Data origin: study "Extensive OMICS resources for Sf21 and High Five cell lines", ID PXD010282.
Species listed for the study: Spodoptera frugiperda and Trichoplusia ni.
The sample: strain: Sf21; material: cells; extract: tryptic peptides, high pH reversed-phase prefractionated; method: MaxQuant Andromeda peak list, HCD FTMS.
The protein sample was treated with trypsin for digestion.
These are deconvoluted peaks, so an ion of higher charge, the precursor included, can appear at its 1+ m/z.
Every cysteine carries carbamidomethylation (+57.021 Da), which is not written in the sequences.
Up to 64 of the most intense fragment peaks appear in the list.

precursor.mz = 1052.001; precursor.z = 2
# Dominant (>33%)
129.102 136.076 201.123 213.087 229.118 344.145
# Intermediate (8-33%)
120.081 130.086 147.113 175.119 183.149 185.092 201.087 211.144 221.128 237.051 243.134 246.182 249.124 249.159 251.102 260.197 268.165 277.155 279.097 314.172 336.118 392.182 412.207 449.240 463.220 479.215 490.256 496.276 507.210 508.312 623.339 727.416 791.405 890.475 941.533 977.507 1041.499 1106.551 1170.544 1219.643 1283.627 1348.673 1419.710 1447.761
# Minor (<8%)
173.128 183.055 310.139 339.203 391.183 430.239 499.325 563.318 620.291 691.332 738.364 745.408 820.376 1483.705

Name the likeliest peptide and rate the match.
DLDYLAELESYNNGM(+15.99)VLK (0.99)

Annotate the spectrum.
- y1, 147.113
- y2, 260.197
- y5, 563.318
- y7, 791.405
- y9, 1041.499
- y10, 1170.544
- y11, 1283.627
- y13, 1483.705
- b2, 229.118
- b3, 344.145
- b4, 507.210
- b5, 620.291
- b6, 691.332
- b7, 820.376
- y1-H2O, 129.102
- y1-NH3, 130.086
- y5-CH4SO, 499.325
- y7-CH4SO, 727.416
- y8-CH4SO, 890.475
- y9-CH4SO, 977.507
- y10-CH4SO, 1106.551
- y11-CH4SO, 1219.643
- y12-CH4SO, 1348.673
- y13-CH4SO, 1419.710
- a2, 201.123
- a4, 479.215
- internal LAE, 314.172
- internal LDY, 392.182
- internal DYLA, 463.220
- Y immonium, 136.076

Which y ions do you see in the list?
y1, y2, y5, y7, y9, y10, y11 and y13.

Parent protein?
Aldehyde dehydrogenase 1A1 (LOC118268491, A0A9R0EA72, Spodoptera frugiperda), residues 86 to 103 (shared; other genes: 2).

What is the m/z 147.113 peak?
m/z 147.113 = y1; the last residue (K), charge 1+.